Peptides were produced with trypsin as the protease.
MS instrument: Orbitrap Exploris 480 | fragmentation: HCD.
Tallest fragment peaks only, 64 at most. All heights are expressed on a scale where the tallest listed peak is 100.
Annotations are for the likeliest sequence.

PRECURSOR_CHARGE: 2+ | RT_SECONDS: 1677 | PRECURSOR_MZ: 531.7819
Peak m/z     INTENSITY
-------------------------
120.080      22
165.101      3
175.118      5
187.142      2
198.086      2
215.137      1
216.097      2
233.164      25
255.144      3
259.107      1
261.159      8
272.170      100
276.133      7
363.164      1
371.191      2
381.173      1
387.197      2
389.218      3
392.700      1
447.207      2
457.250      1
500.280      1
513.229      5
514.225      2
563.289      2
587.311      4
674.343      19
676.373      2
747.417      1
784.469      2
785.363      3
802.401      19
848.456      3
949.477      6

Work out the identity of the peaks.
175.118  y1+ +R
272.170  y2+ +P
387.197  y3+ +D
500.280  y4+ +I
587.311  y5+ +S
674.343  y6+ +S
802.401  y7+ +Q
949.477  y8+ +F
261.159  b2+ +IF
389.218  b3+ +Q
255.144  y2-NH3+
392.700  y7-H2O++
233.164  a2+
198.086  internal-QS-H2O
216.097  internal-QS
276.133  internal-FQ
363.164  internal-FQS
120.080  Imm-F

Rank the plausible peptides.
  IFQSSIDPR | 0.99

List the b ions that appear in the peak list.
b2 and b3.